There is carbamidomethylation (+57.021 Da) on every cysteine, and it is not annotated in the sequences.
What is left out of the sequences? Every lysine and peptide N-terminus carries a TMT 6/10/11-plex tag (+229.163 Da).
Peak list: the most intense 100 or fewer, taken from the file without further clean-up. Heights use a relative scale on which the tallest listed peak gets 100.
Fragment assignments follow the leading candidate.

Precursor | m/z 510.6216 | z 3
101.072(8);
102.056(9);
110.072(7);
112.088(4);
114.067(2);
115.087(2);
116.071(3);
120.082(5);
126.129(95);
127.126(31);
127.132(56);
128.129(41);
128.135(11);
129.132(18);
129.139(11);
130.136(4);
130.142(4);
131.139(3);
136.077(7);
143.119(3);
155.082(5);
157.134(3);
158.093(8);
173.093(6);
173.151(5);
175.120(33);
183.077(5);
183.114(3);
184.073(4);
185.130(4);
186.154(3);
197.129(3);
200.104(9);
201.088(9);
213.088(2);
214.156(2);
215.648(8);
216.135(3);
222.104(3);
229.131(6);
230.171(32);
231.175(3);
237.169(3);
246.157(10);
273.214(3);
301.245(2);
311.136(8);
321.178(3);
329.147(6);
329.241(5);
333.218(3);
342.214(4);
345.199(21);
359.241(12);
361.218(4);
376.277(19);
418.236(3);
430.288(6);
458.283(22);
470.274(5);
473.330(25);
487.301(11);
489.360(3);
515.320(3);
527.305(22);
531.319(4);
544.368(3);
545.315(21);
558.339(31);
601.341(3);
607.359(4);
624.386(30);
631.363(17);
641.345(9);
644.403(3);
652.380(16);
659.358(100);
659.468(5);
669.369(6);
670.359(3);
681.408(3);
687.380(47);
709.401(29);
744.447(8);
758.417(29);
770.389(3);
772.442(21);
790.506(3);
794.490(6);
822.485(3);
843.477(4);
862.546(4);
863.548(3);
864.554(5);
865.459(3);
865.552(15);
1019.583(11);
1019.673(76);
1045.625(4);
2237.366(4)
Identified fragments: 659.36 is b4; 126.13 is reporter; 127.13 is reporter; 687.38 is y6; 128.13 is reporter; 175.12 is y1; 230.17 is whole tag; 127.13 is reporter; 558.34 is y5; 758.42 is y7; 458.28 is b2; 527.31 is b3-H2O; 345.20 is b1; 545.32 is b3; 772.44 is b5; 129.13 is reporter; 631.36 is a4; 359.24 is y3; 128.14 is reporter; 487.30 is y4; 129.14 is reporter; 246.16 is y2; 200.10 is int AQ; 641.35 is b4-H2O; 201.09 is int AE; 102.06 is imm E; 158.09 is y1-NH3; 101.07 is imm Q; 311.14 is int EAQ-H2O; 744.45 is a5; 669.37 is y6-H2O; 229.13 is y2-NH3; 430.29 is a2; 329.15 is int EAQ; 173.09 is int AE-CO; 470.27 is y4-NH3; 183.08 is int AE-H2O; 342.21 is y3-NH3; 843.48 is b6; 185.13 is int LA; 112.09 is imm R-NH3; 130.14 is reporter; 130.14 is reporter; 131.14 is reporter; 231.18 is whole tag isotope; 157.13 is int LA-CO; 670.36 is y6-NH3
Interpretation: DISNLAEAQLAR, 0.99
Mods: only the fixed ones; Monoisotopic mass: 1528.8412 Da; Error: +1.1 ppm; Backbone bonds with an ion: 11 of 11; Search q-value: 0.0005; From protein: DNA-directed RNA polymerase subunit beta (rpoB, Q0K606); Location: 859-870; Organism: Cupriavidus necator; Residues whose order the peaks leave open: none

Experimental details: Taxon: Cupriavidus necator H16. Conditions of this sample: strain: H16; material: cells. The proteins underwent trypsin digestion. The data come from Q Exactive. Where isotope peaks gave a fragment's charge, it was converted to its singly charged m/z.